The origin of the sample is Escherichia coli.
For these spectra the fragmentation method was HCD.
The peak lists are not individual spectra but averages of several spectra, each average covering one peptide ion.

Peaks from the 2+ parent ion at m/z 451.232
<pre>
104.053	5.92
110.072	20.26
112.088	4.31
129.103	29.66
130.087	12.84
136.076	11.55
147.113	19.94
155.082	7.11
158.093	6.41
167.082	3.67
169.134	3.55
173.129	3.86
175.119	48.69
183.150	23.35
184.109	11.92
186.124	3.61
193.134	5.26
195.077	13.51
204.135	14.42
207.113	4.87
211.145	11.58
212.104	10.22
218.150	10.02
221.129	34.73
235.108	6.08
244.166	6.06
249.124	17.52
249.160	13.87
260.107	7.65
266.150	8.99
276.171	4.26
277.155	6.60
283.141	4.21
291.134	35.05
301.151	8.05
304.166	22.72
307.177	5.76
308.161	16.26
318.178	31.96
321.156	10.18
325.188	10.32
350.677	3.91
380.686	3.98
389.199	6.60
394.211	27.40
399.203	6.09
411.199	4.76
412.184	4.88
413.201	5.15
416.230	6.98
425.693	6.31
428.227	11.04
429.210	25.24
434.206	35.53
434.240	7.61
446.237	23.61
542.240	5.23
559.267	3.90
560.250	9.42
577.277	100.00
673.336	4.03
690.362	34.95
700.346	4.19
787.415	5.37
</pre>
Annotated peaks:
ion	m/z
imm M	104.053
y1-18	129.103
y1-17	130.087
y1	147.113
int(PL-28)	183.150
a2	184.109
y2-18	186.124
b2-17	195.077
y2	204.135
int(PL)	211.145
b2	212.104
int(MQ)	260.107
y3-17	301.151
b3-18	307.177
b3-17	308.161
y3	318.178
b3	325.188
y7^2	394.211
y4-18	428.227
y4-17	429.210
y4	446.237
y5-17	560.250
y5	577.277
y6-17	673.336
y6	690.362
y7	787.415
Interpretation: NPLMQNGK 0.99
Mods: none; Calculated monoisotopic mass: 900.4487 Da; Explained intensity: 54%